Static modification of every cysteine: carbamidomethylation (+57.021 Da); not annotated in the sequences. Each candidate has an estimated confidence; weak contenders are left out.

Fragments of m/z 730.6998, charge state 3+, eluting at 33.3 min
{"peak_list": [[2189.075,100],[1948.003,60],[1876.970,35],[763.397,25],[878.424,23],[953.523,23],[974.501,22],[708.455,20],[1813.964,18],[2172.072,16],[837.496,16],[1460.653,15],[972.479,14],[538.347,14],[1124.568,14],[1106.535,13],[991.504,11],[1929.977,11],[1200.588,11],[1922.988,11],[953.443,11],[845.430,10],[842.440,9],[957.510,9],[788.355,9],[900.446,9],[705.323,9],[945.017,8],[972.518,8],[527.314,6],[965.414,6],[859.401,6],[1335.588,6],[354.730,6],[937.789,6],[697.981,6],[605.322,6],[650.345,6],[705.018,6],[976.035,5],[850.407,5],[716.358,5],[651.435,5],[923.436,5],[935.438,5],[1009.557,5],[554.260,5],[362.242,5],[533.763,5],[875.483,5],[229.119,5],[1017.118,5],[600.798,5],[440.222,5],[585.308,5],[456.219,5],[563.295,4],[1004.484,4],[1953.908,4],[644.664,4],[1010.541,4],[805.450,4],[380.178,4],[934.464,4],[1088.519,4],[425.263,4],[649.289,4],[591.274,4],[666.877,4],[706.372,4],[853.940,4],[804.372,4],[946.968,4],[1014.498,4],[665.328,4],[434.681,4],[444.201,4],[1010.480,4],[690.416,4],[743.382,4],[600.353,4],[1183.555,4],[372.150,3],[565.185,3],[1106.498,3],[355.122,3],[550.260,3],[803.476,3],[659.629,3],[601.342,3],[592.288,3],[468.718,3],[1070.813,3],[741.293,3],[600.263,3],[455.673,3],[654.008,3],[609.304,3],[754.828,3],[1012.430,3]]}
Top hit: SCESKITFIDGDEGILLHR
Match confidence: 0.99
PTMs: only the fixed ones; Elemental formula: C94H152N26O32S; Calculated monoisotopic mass: 2189.0787 Da; Intensity explained: 18%; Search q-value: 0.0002; Source protein: Citrate synthase (gltA, P0ABH7); Taxon: Escherichia coli; Observed mass: 2189.078 Da; Order taken from the database: S1-E3, S4-I6, T7-F8, G11-D12, L17-R19
Peak assignments: y6²⁺ at 354.73; y3 at 425.26; b8-NH3²⁺ at 468.72; b9²⁺ at 533.76; y4 at 538.35; b10²⁺ at 591.27; y5 at 651.44; b6 at 705.32; y6 at 708.46; y13²⁺ at 743.38; b7-H2O at 788.36; y7 at 837.50; b8-H2O at 935.44; b8 at 953.44; y9 at 1009.56; y10 at 1124.57; b12-H2O at 1335.59; y16 at 1813.96

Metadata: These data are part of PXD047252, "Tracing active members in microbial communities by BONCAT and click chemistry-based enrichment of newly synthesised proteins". The study's record names Saccharomyces cerevisiae and Escherichia coli str. K-12 substr. W3110. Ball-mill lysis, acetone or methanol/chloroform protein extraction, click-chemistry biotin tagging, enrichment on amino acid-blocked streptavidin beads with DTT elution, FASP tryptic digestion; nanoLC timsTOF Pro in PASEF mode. Recorded for this sample: extract: newly synthesised protein eluate (amino acid-blocked streptavidin beads). Proteins were subjected to digestion with trypsin. The instrument used was Bruker Daltonics timsTOF series.